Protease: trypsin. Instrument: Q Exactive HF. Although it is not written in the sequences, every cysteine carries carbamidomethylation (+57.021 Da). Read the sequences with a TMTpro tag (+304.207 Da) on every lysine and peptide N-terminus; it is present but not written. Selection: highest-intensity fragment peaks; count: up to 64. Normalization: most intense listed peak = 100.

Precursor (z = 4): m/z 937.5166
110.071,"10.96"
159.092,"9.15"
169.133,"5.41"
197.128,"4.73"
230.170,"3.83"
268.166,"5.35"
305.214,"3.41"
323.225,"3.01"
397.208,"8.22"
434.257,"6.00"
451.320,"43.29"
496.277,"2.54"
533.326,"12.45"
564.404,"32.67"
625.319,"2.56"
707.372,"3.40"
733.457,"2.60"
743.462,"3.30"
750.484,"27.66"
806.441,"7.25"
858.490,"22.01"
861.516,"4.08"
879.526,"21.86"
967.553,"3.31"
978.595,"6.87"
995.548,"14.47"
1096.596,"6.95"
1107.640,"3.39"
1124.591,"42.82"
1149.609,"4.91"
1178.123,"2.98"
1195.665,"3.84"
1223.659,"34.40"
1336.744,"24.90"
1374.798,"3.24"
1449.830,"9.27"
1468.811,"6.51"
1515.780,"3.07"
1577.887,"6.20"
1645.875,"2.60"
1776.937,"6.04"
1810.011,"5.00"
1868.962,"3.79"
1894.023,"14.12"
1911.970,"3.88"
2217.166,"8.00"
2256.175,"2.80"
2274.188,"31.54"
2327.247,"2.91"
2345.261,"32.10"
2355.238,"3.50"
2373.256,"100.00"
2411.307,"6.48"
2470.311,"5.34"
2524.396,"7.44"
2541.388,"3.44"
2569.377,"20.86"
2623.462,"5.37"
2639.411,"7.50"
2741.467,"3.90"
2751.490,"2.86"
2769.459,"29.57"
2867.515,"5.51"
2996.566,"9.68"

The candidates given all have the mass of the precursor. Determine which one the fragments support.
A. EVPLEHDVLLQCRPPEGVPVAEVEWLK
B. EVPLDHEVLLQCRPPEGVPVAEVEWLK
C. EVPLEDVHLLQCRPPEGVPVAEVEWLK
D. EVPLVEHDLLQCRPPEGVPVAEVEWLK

Answer: B (EVPLDHEVLLQCRPPEGVPVAEVEWLK). The b and y ion matches total 26 for A, 28 for B, 24 for C and 25 for D.

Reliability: 99%
Labelled peaks: y1 = 451.320, y2 = 564.404, y3 = 750.484, y4 = 879.526, y5 = 978.595, y6 = 1107.640, y9 = 1374.798, y17(2+) = 1149.609, y18 = 2411.307, y19 = 2524.396, y20 = 2623.462, b1 = 434.257, b2 = 533.326, b4 = 743.462, b5 = 858.490, b6 = 995.548, b7 = 1124.591, b8 = 1223.659, b9 = 1336.744, b10 = 1449.830, b11 = 1577.887, b13 = 1894.023, b16 = 2217.166, b17 = 2274.188, b18 = 2373.256, b19 = 2470.311, b20 = 2569.377, b22 = 2769.459, y3-NH3 = 733.457, y4-H2O = 861.516, b17-H2O = 2256.175, b18-H2O = 2355.238, b18-H2O(2+) = 1178.123, a6 = 967.553, a7 = 1096.596, a8 = 1195.665, a18 = 2345.261, a20 = 2541.388, a22 = 2741.467, int(VP-CO) = 169.133, int(VP) = 197.128, int(PVA) = 268.166, int(PVAE) = 397.208, int(PVAEV) = 496.277, int(PVAEVE) = 625.319, Imm-H = 110.071, Imm-W = 159.092, tag ion = 305.214